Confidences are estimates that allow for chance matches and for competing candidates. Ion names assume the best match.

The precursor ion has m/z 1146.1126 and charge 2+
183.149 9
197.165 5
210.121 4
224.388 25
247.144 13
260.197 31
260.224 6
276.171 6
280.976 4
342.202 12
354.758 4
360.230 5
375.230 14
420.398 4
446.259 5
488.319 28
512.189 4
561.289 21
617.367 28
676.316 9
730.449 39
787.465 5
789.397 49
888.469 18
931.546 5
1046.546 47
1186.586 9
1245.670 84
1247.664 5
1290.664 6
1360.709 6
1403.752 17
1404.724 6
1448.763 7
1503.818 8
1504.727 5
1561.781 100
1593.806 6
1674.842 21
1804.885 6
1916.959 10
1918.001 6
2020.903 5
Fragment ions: y2 +LK at 260.20 | y3 +D at 375.23 | y4 +A at 446.26 | y5 +D at 561.29 | y6 +D at 676.32 | y7 +L at 789.40 | y8 +V at 888.47 | y11 +PFI at 1245.67 | y12 +D at 1360.71 | y14 +GS at 1504.73 | y15 +G at 1561.78 | y16 +L at 1674.84 | y18 +LE at 1916.96 | b2 +KF at 276.17 | b4 +VL at 488.32 | b5 +E at 617.37 | b6 +L at 730.45 | b7 +G at 787.47 | b10 +GSD at 1046.55 | b12 +PF at 1290.66 | b13 +I at 1403.75 | int(FV) at 247.14 | int(VLE) at 342.20 | int(FVL) at 360.23
Putative peptide: KFVLELGGSDPFIVLDDADLK (firm)
Mods: none
Formula: C106H167N23O33
Calculated mass: 2290.2097 Da
Precursor error: +0.4 ppm
Intensity explained: 82%
Bonds covered: 16 of 20
Protein: Succinate-semialdehyde dehydrogenase (gabD, A0A060HQR8)
Protein positions: 225-245
Neutral mass: 2290.211 Da
Order taken from the database: K1-F2, G8-S9, P11-F12, L20-K21

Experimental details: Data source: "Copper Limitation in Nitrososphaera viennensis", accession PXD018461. The sample was prepared from Nitrososphaera viennensis EN76. Conditions of this sample: strain: EN76; material: cells; treatment: copper limitation (TETA chelator); time: 13 days; extract: TRIzol protein extract. Proteolysis was carried out with trypsin. Which instrument? Q Exactive Plus. Peaks come from MaxQuant's processed lists, in which most multiply charged fragments are given as 1+.